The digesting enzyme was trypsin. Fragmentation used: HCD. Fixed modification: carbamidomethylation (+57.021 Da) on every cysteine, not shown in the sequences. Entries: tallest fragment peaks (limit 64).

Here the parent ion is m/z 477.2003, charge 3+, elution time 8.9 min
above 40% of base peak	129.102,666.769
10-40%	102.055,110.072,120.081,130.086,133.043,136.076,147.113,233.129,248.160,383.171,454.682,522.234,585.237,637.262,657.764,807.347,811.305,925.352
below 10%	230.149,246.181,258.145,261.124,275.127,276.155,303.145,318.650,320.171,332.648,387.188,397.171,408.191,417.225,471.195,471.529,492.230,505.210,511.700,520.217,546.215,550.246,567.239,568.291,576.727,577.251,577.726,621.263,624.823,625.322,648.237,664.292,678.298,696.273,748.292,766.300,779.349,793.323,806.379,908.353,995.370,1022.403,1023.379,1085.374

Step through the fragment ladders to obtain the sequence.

Precursor: m/z 477.2003; charge: 3+; neutral mass: 1428.579 Da.

Reading the y ions from the C-terminus, with water plus a proton (19.018) as the start:
y1 147.113: +128.095 = K
y2 248.160: +101.047 = T
y3 408.191: +160.031 = C(+57.02)
y4 522.234: +114.043 = N
y5 637.262: +115.028 = D
y6 766.300: +129.038 = E
From the final y ion to the full peptide (MH+): 663.29 = an open gap

For the b series, read from the N-terminus and start from a proton (1.007):
b2 261.124: +260.117 = a gap that fits L/I + M(+15.99), or P + Y (order open)
b3 417.225: +156.101 = R
b4 577.251: +160.026 = C(+57.02)
b5 664.292: +87.041 = S
b6 793.323: +129.031 = E
b7 908.353: +115.030 = D
b8 1022.403: +114.050 = N
MH+ less water exceeds the last b ion by 389.17, corresponding to an open gap

Combined: <260.117>RCSEDNCTK. These steps give only the mass of each gap.

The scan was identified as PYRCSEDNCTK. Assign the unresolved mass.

260.117 = PY (calculated 260.116)
The peptide's calculated mass is 1428.576 Da.

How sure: almost certain, 99%
Fragment annotation: 666.769 = y10^2 | 129.102 = y1-H2O | 147.113 = y1 | 130.086 = y1-NH3 | 522.234 = y4 | 585.237 = y9^2 | 637.262 = y5 | 233.129 = a2 | 454.682 = b7^2 | 248.160 = y2 | 133.043 = imm(C(cam)) | 657.764 = y10-H2O^2 | 136.076 = imm(Y) | 102.055 = imm(E) | 1022.403 = b8 | 471.529 = precursor-NH3^3 | 471.195 = precursor-H2O^3 | 908.353 = b7 | 511.700 = b8^2 | 408.191 = y3 | 397.171 = b6^2 | 766.300 = y6 | 793.323 = b6 | 505.210 = y4-NH3 | 230.149 = y2-H2O | 664.292 = b5 | 320.171 = int(YR) | 332.648 = b5^2 | 577.251 = b4 | 261.124 = b2 | 417.225 = b3 | 748.292 = y6-H2O | 576.727 = y9-NH3^2